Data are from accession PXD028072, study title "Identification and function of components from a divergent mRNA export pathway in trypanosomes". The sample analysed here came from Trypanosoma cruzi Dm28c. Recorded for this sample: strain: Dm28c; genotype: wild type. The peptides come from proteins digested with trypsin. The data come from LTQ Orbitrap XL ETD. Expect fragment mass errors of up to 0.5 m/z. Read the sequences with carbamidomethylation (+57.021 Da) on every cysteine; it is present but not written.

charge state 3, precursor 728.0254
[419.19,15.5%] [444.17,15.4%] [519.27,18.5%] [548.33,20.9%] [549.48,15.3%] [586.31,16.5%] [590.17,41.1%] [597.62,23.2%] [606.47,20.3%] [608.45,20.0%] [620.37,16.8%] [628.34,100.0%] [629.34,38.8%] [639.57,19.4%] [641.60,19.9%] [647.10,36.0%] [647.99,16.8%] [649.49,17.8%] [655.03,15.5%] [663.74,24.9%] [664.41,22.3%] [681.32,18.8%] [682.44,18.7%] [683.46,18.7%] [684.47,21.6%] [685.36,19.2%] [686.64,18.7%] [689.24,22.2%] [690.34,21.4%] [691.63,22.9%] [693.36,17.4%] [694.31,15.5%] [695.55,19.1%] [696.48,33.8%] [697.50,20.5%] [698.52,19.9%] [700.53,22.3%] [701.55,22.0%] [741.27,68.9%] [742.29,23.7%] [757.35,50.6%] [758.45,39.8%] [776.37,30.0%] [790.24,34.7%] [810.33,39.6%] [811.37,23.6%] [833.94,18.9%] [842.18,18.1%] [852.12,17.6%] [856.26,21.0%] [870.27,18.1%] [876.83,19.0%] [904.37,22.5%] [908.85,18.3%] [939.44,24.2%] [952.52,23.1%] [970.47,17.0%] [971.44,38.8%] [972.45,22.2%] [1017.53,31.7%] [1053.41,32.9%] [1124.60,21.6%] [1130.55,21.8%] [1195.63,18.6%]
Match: QGEEPTVTQQLDVEPENLR
Reliability: 0.90
Calculated monoisotopic mass: 2181.0550 Da | Matched intensity: 30% | Taxon: Trypanosoma cruzi | Neutral mass: 2181.054 Da
Interpreted peaks: y5 628.34 | y6 757.35 | y7 856.26 | y8 971.44 | y15^2+ 870.27 | b4 444.17 | b7 741.27 | b8 842.18 | b9 970.47 | b11^2+ 606.47 | b12^2+ 663.74 | y5 M+1 629.34 | b7 M+1 742.29 | y8 M+1 972.45